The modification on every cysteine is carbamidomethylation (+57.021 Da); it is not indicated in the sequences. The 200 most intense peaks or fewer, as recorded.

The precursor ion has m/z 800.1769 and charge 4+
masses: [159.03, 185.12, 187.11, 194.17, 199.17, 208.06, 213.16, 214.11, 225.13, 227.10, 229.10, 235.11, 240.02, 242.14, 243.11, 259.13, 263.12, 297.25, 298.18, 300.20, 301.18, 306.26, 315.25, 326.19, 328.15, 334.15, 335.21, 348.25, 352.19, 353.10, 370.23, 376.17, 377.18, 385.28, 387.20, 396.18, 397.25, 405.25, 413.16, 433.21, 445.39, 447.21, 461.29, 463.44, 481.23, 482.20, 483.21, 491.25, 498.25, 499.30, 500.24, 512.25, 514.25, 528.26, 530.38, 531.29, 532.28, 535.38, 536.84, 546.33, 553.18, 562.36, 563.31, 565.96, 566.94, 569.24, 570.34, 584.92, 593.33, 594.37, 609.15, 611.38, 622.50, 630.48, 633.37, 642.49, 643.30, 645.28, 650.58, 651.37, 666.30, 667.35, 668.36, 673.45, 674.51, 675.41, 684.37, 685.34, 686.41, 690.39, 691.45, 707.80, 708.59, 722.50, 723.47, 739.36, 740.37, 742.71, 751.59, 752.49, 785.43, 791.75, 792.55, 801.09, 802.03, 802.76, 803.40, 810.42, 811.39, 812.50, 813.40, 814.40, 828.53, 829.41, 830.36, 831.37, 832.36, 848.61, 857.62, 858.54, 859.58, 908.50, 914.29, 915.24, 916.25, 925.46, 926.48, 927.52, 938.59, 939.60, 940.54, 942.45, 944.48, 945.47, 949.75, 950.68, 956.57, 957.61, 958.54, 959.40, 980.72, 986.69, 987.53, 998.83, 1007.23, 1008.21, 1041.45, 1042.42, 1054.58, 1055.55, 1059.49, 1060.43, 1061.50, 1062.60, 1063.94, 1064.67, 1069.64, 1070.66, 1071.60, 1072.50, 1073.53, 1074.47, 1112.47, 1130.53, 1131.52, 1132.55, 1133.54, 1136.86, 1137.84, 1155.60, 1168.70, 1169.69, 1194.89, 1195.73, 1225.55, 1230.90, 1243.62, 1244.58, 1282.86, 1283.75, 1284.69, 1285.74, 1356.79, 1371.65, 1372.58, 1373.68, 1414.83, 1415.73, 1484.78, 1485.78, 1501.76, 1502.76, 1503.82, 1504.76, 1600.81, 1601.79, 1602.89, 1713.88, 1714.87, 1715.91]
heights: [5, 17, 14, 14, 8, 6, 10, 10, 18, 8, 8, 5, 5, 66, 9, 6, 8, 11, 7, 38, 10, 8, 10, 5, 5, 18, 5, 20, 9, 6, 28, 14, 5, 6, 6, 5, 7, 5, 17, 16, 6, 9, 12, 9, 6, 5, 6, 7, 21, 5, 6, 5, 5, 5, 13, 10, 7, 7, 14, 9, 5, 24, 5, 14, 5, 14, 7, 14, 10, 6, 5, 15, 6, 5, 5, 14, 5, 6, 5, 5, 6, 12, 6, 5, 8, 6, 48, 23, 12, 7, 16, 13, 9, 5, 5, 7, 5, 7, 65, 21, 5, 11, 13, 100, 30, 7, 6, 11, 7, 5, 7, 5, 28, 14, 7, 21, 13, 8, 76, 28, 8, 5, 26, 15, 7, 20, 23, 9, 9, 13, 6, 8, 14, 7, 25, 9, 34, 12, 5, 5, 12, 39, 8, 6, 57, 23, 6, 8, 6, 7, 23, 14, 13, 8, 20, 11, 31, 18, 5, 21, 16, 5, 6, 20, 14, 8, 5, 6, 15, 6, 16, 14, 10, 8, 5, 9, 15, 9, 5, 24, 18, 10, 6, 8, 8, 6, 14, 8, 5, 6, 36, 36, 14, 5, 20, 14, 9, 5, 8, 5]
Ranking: {"IQPGSQQADFLDALIVSMDVIQHETIGK(+8.01)K(+8.01)": "99%"}
PTMs: a heavy SILAC label on K28 and a heavy SILAC label on K29; Formula: C128[13C]12H229N33[15N]4O45S; Calculated mass: 3196.6773 Da; Intensity explained: 37%; Bond coverage: 24 of 28; Protein: X-ray repair cross-complementing protein 5 (XRCC5, P13010); Location: 98-126; Neutral mass: 3196.678 Da; Stretches of unproven order: I1-Q2, P3-G4, G27-K29
Assignments: y15++ = 857.62, b2 = 242.14, y13++ = 751.59, y18++ = 1007.23, y13 = 1501.76, y13 M+1 = 1502.76, y8 = 956.57, y9 = 1069.64, y7 = 828.53, b7++ = 370.23, y16++ = 914.29, y17++ = 949.75, y11 = 1283.75, y5 = 562.36, b10 = 1072.50, y14 = 1600.81, b9 = 925.46, y3 = 348.25, b2-NH3 = 225.13, y11 M+1 = 1284.69, y9 M+1 = 1070.66, b10 M+1 = 1073.53, y6 = 691.45, y10 = 1168.70, b6 = 611.38, y7 M+1 = 829.41, y10 M+1 = 1169.69, y11++ = 642.49, y14 M+1 = 1601.79, y12 = 1414.83, y4 = 461.29, y8 M+1 = 957.61, b8 = 810.42, y21++ = 1194.89, b6-H2O or b11++ = 593.33, y8-H2O = 938.59, y12 M+1 = 1415.73, b13 M+1 = 1372.58, b13 = 1371.65, b7 = 739.36, b8 M+1 = 811.39, b5 = 483.21, y15 = 1713.88, y5 M+1 = 563.31, y6-H2O = 673.45, b9-NH3 = 908.50, b4 = 396.18

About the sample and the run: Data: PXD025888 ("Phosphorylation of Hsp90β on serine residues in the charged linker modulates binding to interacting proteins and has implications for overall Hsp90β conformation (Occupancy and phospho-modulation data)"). The analysed material came from Homo sapiens. Data acquired on Orbitrap Fusion. The fragment scans are low resolution (about ±0.5 m/z).